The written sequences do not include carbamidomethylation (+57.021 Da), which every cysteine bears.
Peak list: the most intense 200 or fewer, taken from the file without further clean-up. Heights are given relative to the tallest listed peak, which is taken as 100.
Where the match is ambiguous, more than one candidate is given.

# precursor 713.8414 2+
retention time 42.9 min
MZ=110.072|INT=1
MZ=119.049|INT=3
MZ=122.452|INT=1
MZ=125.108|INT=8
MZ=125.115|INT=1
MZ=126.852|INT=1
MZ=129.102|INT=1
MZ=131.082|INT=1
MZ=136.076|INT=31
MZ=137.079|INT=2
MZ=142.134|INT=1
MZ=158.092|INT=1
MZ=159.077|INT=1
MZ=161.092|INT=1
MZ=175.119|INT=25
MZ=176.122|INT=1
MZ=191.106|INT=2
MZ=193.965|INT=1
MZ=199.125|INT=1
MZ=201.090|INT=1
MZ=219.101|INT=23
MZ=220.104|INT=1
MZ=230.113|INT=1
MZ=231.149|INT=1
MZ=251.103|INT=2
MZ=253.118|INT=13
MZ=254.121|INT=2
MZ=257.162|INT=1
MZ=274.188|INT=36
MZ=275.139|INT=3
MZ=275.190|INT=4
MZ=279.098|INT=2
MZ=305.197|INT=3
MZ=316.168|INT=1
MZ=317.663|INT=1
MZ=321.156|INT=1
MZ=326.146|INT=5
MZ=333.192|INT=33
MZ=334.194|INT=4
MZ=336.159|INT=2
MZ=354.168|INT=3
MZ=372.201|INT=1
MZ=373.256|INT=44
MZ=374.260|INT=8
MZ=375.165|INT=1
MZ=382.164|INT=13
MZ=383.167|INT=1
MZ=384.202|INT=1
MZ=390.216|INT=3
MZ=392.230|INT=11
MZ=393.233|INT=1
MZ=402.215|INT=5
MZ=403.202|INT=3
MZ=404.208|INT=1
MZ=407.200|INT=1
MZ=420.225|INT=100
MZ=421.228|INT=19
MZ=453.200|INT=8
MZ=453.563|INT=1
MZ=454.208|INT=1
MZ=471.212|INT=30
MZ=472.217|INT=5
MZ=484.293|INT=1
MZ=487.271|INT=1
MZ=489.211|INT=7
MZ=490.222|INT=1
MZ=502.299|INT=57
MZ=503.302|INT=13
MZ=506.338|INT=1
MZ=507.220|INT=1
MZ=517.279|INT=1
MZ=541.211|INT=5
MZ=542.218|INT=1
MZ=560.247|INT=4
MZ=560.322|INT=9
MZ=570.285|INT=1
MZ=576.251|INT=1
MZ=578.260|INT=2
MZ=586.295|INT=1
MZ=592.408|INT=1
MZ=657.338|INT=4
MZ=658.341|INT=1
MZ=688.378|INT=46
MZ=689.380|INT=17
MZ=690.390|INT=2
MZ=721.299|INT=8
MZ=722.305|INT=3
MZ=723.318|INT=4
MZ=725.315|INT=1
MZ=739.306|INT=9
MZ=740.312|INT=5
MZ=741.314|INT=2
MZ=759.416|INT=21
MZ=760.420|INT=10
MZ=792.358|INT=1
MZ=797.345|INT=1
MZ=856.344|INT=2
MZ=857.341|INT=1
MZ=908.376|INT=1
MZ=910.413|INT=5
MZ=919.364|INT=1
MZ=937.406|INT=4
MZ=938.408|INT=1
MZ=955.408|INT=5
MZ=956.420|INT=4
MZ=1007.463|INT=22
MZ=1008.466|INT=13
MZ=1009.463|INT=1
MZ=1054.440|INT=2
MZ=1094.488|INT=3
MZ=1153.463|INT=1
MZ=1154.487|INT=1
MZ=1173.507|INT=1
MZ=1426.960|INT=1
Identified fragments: 175.119 = y1, 274.188 = y2, 373.256 = y3, 502.299 = y4, 688.378 = y5, 759.416 = y6, 739.306 = b6, 1054.440 = b8, 158.092 = y1-NH3, 257.162 = y2-NH3, 484.293 = y4-H2O, 316.168 = b2-H2O, 403.202 = b3-H2O, 721.299 = b6-H2O, 251.103 = YS internal, 136.076 = imm(Y), 137.079 = imm(Y) isotope, 176.122 = y1 isotope, 275.190 = y2 isotope, 374.260 = y3 isotope, 404.208 = b3-H2O isotope, 503.302 = y4 isotope, 689.380 = y5 isotope, 690.390 = y5 2nd isotope, 722.305 = b6-H2O isotope, 740.312 = b6 isotope, 741.314 = b6 2nd isotope, 760.420 = y6 isotope
Assignment: (+42.01)-KYSSCAWEVVR (prob. 0.99)
Monoisotopic mass: 1425.6711 Da | Mass error: -2.0 ppm | From protein: Interferon alpha-8 (IFNA8, P32881) | Residues: 158-168 | Protein's organism: Homo sapiens | Measured neutral mass: 1425.668 Da | Residues the ladder does not order: K1-C5

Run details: Sample origin: Homo sapiens. The digestion used trypsin. For these spectra the fragmentation method was HCD.